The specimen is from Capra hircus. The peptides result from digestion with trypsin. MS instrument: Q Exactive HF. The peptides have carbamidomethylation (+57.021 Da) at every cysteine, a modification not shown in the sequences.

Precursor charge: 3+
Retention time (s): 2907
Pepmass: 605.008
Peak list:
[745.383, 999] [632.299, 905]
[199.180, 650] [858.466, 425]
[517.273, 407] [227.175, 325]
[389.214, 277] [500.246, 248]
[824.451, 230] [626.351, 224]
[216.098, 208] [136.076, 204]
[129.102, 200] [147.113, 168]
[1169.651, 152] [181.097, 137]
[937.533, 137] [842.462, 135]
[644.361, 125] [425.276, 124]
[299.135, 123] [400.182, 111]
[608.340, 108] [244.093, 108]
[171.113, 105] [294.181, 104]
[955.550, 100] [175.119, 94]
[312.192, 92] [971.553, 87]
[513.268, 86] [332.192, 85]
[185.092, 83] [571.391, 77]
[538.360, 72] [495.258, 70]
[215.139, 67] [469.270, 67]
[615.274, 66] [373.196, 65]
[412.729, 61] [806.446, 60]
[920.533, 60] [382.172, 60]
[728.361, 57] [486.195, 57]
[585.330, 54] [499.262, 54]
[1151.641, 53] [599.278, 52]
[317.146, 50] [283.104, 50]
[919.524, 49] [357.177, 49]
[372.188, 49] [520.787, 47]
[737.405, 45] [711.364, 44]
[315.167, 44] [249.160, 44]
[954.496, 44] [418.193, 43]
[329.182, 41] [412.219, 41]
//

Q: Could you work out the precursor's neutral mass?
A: Result 1812.002 Da; calc: (m/z − 1.00728) × 3.

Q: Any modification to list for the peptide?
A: No reportable modification.

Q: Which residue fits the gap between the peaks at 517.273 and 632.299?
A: They sit 115.026 apart, and that matches aspartate (D) (residue mass 115.027).

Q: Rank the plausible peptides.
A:
#1 ILSQTTPTLILDQGNAK, 99%

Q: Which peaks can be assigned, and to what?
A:
mz,ion
745.383,y7
632.299,y6
199.180,a2
858.466,y8
517.273,y5
227.175,b2
389.214,y4
500.246,y5-NH3
824.451,b8-H2O
626.351,b6-H2O
216.098,int. SQ
129.102,y1-H2O
147.113,y1
1169.651,y11
937.533,b9-H2O
842.462,b8
644.361,b6
425.276,int. PTLI
299.135,int. SQT-H2O
244.093,int. DQ
294.181,int. PTL-H2O
955.550,b9
312.192,int. PTL
971.553,y9
332.192,y3
538.360,int. PTLIL
215.139,int. TL
615.274,y6-NH3
373.196,y7++
728.361,y7-NH3
585.330,y11++
1151.641,y11-H2O
317.146,int. SQT
357.177,int. LDQ
372.188,y4-NH3
315.167,y3-NH3
418.193,int. SQTT
329.182,int. LSQ

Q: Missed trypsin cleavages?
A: Count: 0.

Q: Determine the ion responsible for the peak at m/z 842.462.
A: Identity of m/z 842.462: b8 - the first 8 residues (ILSQTTPT), charge 1+.